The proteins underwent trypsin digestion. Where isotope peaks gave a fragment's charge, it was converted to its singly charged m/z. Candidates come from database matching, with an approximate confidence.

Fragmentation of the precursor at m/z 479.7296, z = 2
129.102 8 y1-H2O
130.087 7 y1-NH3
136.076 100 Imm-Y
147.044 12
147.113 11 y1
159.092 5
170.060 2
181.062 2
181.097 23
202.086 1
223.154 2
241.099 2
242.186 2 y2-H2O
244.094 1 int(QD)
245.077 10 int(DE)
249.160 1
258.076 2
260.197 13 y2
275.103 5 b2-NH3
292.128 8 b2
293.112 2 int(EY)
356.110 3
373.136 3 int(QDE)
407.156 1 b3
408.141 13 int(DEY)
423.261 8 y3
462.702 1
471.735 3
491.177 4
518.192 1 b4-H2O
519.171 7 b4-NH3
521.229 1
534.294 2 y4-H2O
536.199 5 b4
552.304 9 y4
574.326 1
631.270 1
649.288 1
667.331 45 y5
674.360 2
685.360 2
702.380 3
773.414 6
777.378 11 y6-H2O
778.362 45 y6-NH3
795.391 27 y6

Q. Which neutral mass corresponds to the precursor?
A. Subtract 1.00728 from the m/z and multiply the result by 2: 957.445 Da.

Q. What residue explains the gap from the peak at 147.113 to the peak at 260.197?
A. For a gap of 113.084, the match is leucine or isoleucine (L/I), with residue mass 113.084.

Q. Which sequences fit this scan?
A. YQDEYLK
Estimated probability: 0.99